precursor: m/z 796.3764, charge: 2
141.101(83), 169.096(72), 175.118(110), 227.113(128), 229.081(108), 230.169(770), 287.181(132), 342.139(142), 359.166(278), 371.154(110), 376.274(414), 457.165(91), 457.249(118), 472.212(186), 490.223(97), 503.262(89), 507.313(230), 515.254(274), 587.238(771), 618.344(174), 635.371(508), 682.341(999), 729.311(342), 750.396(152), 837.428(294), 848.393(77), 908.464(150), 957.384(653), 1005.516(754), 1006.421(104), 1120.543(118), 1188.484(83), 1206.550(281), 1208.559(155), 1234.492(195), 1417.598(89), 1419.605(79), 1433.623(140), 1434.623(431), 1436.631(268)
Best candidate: (ac)-ADSRDPASDQMK(tmt)
Confidence in the match: 99%
Monoisotopic mass: 1590.7511 Da
Precursor mass error: -8.1 ppm
Share of listed intensity explained: 67%
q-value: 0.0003
Observed mass: 1590.738 Da
Peak assignments: 682.341 is y10++; 587.238 is b5; 230.169 is whole tag; 1005.516 is y7; 957.384 is b9; 635.371 is y3; 376.274 is y1; 837.428 is y5; 359.166 is int. DSR; 507.313 is y2; 472.212 is b4; 618.344 is y3-NH3; 750.396 is y4; 908.464 is y6; 1120.543 is y8; 371.154 is int. DPAS; 229.081 is b2; 503.262 is y7++; 141.101 is int. PA-CO; 169.096 is int. PA

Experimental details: The protease here was trypsin. Fragmentation method: HCD.